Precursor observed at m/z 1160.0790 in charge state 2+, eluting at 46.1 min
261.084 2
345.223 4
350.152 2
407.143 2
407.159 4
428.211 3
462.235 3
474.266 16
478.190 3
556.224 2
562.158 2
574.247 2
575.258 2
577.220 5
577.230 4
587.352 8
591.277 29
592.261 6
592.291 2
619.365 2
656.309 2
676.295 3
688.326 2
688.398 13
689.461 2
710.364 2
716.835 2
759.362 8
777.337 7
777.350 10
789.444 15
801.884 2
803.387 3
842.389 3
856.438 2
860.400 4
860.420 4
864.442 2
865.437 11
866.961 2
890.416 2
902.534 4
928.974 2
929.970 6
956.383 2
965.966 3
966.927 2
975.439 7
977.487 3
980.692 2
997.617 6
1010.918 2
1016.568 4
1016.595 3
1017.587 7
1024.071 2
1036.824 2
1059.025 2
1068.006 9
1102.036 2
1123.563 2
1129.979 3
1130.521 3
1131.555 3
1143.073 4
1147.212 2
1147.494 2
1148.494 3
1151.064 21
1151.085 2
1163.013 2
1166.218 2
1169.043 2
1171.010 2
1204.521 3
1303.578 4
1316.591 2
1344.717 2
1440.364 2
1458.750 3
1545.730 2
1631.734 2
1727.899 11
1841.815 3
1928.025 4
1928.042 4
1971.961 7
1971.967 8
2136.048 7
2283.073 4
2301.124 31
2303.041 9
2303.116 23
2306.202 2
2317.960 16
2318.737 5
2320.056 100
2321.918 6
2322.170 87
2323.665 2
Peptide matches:
* IAYNEPATN[+0.9840]GDGVNLTTIQ[+0.9840]GIR - 60%
* IAYN[+0.9840]EPATNGDGVNLTTIQ[+0.9840]GIR - 20%
* IAYNEPATNGDGVNLTTIQ[+0.9840]GIR as its M+1 isotope - 5%
Protein: T9SS C-terminal target domain-containing protein (D1632_04700, A0A3M7LCL1); Species: Chryseobacterium nematophagum
Explained peaks under the best match: 345.22 (y3), 407.16 (int(YNE)), 462.24 (b4), 474.27 (y4), 478.19 (int(AYNE)), 574.25 (b5-NH3), 587.35 (y5), 591.28 (b5), 688.33 (b6), 688.40 (y6), 759.36 (b7), 789.44 (y7), 842.39 (b8-H2O), 856.44 (y17-NH3(2+)), 860.42 (b8), 902.53 (y8), 975.44 (b9), 977.49 (y19-H2O(2+)), 1016.57 (y9), 1059.03 (y20-H2O(2+)), 1068.01 (y20(2+)), 1147.49 (b11), 1148.49 (b11 isotope), 1151.06 (prec-H2O(2+)), 1204.52 (b12), 1303.58 (b13), 1344.72 (y13), 1631.73 (b16), 1971.96 (y19)

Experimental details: The sample was sourced from Chryseobacterium nematophagum. Recorded for this sample: material: culture supernatant (secreted proteins); genotype: wild type; time: overnight culture; extract: TCA precipitation. enzyme=trypsin. MS used: timsTOF HT.